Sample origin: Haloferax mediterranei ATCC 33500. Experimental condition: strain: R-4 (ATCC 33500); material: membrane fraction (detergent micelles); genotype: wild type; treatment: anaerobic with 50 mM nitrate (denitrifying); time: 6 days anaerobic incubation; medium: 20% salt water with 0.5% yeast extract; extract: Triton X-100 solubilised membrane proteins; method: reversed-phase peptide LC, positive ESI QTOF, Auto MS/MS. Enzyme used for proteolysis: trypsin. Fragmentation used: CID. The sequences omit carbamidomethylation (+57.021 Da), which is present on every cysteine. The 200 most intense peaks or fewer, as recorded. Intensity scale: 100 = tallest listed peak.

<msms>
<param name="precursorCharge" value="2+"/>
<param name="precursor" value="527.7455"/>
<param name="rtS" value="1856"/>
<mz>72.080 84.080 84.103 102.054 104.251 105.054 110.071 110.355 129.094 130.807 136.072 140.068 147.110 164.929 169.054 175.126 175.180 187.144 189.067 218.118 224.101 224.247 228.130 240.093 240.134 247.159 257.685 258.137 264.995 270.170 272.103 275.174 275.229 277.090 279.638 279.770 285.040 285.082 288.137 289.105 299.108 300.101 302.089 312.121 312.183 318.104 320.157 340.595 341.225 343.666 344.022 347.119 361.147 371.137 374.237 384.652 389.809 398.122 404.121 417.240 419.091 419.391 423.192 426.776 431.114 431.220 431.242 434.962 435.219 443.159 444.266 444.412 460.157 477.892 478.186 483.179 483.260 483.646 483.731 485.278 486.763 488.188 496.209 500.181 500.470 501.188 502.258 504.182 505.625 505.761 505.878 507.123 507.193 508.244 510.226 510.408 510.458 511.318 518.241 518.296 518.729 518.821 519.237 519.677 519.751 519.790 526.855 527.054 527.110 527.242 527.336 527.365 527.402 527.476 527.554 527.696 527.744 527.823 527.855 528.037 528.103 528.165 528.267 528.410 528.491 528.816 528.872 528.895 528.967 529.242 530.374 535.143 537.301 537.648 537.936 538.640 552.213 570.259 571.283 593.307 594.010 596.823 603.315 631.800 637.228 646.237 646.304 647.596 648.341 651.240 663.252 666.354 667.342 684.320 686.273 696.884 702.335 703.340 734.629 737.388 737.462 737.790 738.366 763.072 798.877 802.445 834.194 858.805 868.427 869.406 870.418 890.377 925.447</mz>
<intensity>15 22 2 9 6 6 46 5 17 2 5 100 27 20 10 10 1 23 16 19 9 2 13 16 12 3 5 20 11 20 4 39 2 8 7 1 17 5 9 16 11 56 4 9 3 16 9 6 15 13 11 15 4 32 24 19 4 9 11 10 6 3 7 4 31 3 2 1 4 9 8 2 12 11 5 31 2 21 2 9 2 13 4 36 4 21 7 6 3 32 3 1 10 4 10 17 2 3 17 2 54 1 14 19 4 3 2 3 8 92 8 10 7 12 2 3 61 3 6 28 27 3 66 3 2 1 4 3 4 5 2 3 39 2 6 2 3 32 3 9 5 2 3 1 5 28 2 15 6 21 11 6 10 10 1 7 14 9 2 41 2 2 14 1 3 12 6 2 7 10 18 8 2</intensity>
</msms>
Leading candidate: EGMAEYVQK (99%)
Elemental formula: C45H71N11O16S; Monoisotopic mass: 1053.4801 Da; Precursor mass error: -3.5 ppm; Intensity explained: 20%; Bond coverage: 8 of 8
Matched peaks: 72.080 -> immonium V; 84.080 -> immonium K-17; 102.054 -> a1; 147.110 -> y1; 275.174 -> y2; 300.101 -> b3-18; 371.137 -> b4-18; 374.237 -> y3; 500.181 -> b5-18; 501.188 -> b5-18 iso1; 519.237 -> parent-17^2; 537.301 -> y4; 648.341 -> y5-18; 663.252 -> b6-18; 666.354 -> y5; 737.388 -> y6; 868.427 -> y7; 890.377 -> b8-18; 925.447 -> y8